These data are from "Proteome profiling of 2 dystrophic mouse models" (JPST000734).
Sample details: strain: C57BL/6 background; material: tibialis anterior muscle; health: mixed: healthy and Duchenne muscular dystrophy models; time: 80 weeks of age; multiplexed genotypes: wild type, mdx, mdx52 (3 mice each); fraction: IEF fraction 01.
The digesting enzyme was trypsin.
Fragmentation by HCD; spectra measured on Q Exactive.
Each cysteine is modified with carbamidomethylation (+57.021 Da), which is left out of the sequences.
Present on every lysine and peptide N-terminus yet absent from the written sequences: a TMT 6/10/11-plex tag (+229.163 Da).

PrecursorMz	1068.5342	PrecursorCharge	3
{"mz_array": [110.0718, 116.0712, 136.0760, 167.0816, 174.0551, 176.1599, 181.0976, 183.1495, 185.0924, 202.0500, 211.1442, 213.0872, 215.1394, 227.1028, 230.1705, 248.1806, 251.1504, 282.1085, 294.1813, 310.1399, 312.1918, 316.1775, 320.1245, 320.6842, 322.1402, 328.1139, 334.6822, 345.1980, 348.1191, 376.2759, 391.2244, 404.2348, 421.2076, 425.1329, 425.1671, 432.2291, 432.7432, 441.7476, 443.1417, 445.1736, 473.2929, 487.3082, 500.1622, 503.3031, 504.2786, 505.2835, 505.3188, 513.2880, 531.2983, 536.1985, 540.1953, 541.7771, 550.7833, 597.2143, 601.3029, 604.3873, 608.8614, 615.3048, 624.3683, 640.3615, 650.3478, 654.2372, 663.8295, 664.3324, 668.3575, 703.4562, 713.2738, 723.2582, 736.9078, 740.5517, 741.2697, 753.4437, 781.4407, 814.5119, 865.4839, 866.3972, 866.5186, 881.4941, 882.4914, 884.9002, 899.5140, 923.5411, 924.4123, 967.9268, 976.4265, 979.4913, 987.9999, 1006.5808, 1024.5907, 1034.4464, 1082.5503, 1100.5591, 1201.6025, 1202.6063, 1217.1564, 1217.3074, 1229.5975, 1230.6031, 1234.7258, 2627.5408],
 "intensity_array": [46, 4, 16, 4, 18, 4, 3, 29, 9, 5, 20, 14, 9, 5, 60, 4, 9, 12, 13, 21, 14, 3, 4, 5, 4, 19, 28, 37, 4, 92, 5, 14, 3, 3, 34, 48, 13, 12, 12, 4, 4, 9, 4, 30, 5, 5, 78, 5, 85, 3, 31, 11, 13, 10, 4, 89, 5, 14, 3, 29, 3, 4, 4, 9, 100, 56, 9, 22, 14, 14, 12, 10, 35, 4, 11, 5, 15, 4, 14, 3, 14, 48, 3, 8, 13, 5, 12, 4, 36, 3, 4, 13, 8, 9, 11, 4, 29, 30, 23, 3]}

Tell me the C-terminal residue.
K, that is, lysine.

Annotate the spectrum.
| m/z | ion |
|---|---|
| 376.2759 | y1 |
| 505.3188 | y2 |
| 604.3873 | y3 |
| 703.4562 | y4 |
| 866.5186 | y5 |
| 923.5411 | y6 |
| 1024.5907 | y7 |
| 1234.7258 | y9 |
| 987.9999 | y17^2 |
| 345.1980 | b1 |
| 432.2291 | b2 |
| 531.2983 | b3 |
| 668.3575 | b4 |
| 334.6822 | b4^2 |
| 781.4407 | b5 |
| 391.2244 | b5^2 |
| 882.4914 | b6 |
| 441.7476 | b6^2 |
| 1100.5591 | b7 |
| 550.7833 | b7^2 |
| 1229.5975 | b8 |
| 615.3048 | b8^2 |
| 663.8295 | b9^2 |
| 884.9002 | b13^2 |
| 487.3082 | y2-H2O |
| 294.1813 | y3-NH3^2 |
| 1006.5808 | y7-H2O |
| 608.8614 | y9-H2O^2 |
| 979.4913 | y17-NH3^2 |
| 513.2880 | b3-H2O |
| 650.3478 | b4-H2O |
| 432.7432 | b6-H2O^2 |
| 1082.5503 | b7-H2O |
| 541.7771 | b7-H2O^2 |
| 976.4265 | b16-H2O^2 |
| 404.2348 | a2 |
| 503.3031 | a3 |
| 640.3615 | a4 |
| 753.4437 | a5 |
| 1201.6025 | a8 |
| 167.0816 | int(SP-H2O) |
| 183.1495 | int(PL-CO) |
| 185.0924 | int(SP) |
| 211.1442 | int(PL) |
| 213.0872 | int(PD) |
| 215.1394 | int(LT) |
| 227.1028 | int(EP) |
| 251.1504 | int(HL) |
| 310.1399 | int(PPD) |
| 312.1918 | int(PLT) |
| 320.1245 | int(TW[Dioxidation]) |
| 322.1402 | int(TGY) |
| 328.1139 | int(PDD) |
| 348.1191 | int(W[Dioxidation]E) |
| 421.2076 | int(TGYV) |
| 425.1671 | int(PPDD) |
| 443.1417 | int(PDDD) |
| 445.1736 | int(W[Dioxidation]EP) |
| 500.1622 | int(PDDDG) |
| 540.1953 | int(PPDDD) |
| 597.2143 | int(PPDDDG) |
| 110.0718 | immonium H |
| 136.0760 | immonium Y |
| 230.1705 | intact tag |
| 1202.6063 | a8 M+1 |
| 1230.6031 | b8 M+1 |

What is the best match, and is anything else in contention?
DSVHLTW[Dioxidation]EPPDDDGGSPLTGYVVEK (prob. 90%)